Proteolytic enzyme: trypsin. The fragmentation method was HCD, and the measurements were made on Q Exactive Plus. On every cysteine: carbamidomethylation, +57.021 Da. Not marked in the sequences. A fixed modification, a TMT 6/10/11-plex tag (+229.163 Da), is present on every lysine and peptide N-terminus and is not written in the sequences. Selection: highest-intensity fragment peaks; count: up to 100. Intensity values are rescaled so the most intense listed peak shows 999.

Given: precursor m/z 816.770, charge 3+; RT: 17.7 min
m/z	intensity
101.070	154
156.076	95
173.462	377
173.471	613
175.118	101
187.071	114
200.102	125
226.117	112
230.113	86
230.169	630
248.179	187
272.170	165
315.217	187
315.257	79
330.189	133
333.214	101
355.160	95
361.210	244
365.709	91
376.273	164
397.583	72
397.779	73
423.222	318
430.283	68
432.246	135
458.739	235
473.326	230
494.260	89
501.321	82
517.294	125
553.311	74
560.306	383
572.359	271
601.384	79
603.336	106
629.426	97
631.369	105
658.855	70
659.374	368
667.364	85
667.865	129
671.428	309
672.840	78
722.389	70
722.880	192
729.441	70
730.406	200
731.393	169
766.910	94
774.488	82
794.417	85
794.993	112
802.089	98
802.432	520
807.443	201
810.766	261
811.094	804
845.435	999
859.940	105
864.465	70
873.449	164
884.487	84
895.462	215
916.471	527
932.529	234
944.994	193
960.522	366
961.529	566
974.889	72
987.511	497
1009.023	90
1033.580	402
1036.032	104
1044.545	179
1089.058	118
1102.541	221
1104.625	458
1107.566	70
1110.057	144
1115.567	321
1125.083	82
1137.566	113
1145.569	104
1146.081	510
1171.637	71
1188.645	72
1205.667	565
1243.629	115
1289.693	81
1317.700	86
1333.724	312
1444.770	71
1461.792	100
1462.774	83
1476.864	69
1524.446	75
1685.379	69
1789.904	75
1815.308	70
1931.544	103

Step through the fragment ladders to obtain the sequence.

Precursor m/z = 816.770, charge = 3+, neutral mass = 2447.288 Da.

y series, read from the C-terminus, starting from water plus a proton (19.018):
y1 175.118: +156.100 = R
y2 272.170: +97.052 = P
y3 629.426: +357.256 = K(+229.16)
y? 932.529: +303.103 = residues left unassigned
y? 1033.580: +101.051 = T
y? 1104.625: +71.045 = A
y? 1205.667: +101.042 = T
y? 1333.724: +128.057 = Q
y? 1461.792: +128.068 = Q
Gap from the last y ion to MH+: 986.50 = residues left unassigned

b series | from N-terminus | start H+ (1.007):
b1 361.210: +360.203 = M with the terminal +229.16
b2 432.246: +71.036 = A
b3 560.306: +128.060 = Q
b4 659.374: +99.068 = V
b5 730.406: +71.032 = A
b6 845.435: +115.029 = D
b7 916.471: +71.036 = A
b8 987.511: +71.040 = A
b9 1115.567: +128.056 = Q
b10 1243.629: +128.062 = Q

These steps get as far as MAQVADAAQQTAT[gap 303.103]KPR, leaving the gaps open.

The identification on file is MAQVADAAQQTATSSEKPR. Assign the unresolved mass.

SSE weighs 303.107, for the gap of 303.103.
Whole peptide: calculated 2447.284 Da, measured 2447.288.

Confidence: confident
Ion assignments: immonium Q at 101.070; y1 at 175.118; internal-AD at 187.071; internal-AQ at 200.102; internal-QT at 230.113; tag ion at 230.169; y2 at 272.170; y3++ at 315.217; a1 at 333.214; b1 at 361.210; b2 at 432.246; y7++ at 517.294; b3 at 560.306; y9++ at 603.336; y3 at 629.426; y10-NH3++ at 658.855; b4 at 659.374; y10++ at 667.364; y10++ isotope at 667.865; y11-H2O++ at 722.389; y11-NH3++ at 722.880; b5 at 730.406; y11++ at 731.393; y12++ at 766.910; y13++ at 802.432; parent-H2O+++ at 810.766; parent-NH3+++ at 811.094; b6 at 845.435; y14++ at 859.940; y15++ at 895.462; b7 at 916.471; y6 at 932.529; y16++ at 944.994; b8 at 987.511; y17++ at 1009.023; y7 at 1033.580; y18-NH3++ at 1036.032; y18++ at 1044.545; b17++ at 1089.058; y8 at 1104.625; b9 at 1115.567; y9-NH3 at 1188.645; y9 at 1205.667; b10 at 1243.629; y10 at 1333.724; y11 at 1461.792; y15 at 1789.904